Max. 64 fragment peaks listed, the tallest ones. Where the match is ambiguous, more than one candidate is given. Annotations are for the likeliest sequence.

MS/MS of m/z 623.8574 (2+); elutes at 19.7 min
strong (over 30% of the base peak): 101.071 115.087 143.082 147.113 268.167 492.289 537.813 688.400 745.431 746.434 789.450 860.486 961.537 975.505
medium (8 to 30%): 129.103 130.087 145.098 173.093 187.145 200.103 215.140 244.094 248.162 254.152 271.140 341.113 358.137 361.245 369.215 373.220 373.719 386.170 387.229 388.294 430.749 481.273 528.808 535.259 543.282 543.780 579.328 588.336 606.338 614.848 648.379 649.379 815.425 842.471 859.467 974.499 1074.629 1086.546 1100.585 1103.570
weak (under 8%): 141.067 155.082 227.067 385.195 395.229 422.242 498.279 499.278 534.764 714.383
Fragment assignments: immonium Q (101.071), y1-H2O (129.103), y1-NH3 (130.087), a2 (145.098), y1 (147.113), b2-H2O (155.082), b2 (173.093), TL-CO internal (187.145), TL internal (215.140), QD internal (244.094), b3-H2O (268.167), b4-H2O (369.215), b4 (387.229), y3 (388.294), y7²⁺ (395.229), y8²⁺ (430.749), y9²⁺ (481.273), y10-H2O²⁺ (528.808), y10²⁺ (537.813), y11-H2O²⁺ (579.328), y11²⁺ (588.336), p-H2O²⁺ (614.848), y6 (688.400), y7 (789.450), y8-H2O (842.471), y8 (860.486), y9 (961.537), y10 (1074.629), b11 (1100.585)
Proposed peptide: ATLTATGQDKIK (almost certain)
PTMs: none
Elemental formula: C53H95N15O19
Calculated mass: 1245.6929 Da
Matched intensity: 55%
Backbone bonds with an ion: 8 of 11
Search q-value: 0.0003
Protein match: Acetylornithine aminotransferase (argD, A0A4P6HPV3)
Precursor neutral mass: 1245.700 Da
Peptide ends: one end was not made by the enzyme

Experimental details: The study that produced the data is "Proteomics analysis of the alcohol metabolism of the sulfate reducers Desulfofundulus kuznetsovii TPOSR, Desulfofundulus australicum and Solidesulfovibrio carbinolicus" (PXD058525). Sample conditions: material: cells; genotype: wild type; treatment: electron donor: methanol; dose: 20 mM; medium: sulfate basal medium with cobalt and vitamin B12; time: mid-exponential phase. Peptides were generated by digestion with trypsin. Setup: Orbitrap Exploris 480, HCD.